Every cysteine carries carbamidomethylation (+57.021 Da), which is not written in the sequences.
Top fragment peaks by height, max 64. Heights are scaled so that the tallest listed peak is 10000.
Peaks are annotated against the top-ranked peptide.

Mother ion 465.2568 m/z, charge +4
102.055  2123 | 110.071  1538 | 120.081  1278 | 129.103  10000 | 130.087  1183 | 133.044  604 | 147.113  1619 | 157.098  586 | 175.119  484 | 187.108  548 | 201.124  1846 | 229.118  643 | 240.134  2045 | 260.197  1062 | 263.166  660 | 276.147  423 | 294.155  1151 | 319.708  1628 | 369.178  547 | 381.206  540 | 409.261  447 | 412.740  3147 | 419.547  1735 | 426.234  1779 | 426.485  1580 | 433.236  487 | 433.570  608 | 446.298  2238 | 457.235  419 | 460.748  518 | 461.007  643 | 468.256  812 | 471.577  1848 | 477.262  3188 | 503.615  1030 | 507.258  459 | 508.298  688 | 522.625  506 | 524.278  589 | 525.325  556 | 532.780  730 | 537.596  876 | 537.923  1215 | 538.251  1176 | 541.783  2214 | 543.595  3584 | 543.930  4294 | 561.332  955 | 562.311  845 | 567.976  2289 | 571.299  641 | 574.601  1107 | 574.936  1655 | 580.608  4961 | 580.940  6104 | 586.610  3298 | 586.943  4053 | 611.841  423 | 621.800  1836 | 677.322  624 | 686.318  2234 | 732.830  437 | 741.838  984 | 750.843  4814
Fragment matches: y(1) 147.113 | y(2) 260.197 | y(4) 446.298 | y(5) 561.332 | y(7)(2+) 409.261 | y(10)(2+) 611.841 | y(14)(3+) 567.976 | y(14)(4+) 426.234 | b(2) 157.098 | b(3) 294.155 | b(11)(3+) 433.236 | b(12)(3+) 471.577 | b(15)(3+) 571.299 | y(1)-NH3 130.087 | b(3)-H2O 276.147 | a(2) 129.103 | precursor-NH3(4+) 461.007 | immonium E 102.055 | immonium H 110.071 | immonium F 120.081 | y(14)(4+) isotope 426.485 | b(11)(3+) isotope 433.570
Possible sequences:
1) GVHVDKFEEKKDSVLK 99%
Mods: none; Matched intensity: 33%; Neutral mass: 1856.998 Da

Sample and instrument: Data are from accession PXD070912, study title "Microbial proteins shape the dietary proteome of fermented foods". Proteins were digested with trypsin. The peptide ions were fragmented by HCD; the mass spectrometer was Orbitrap Exploris 480.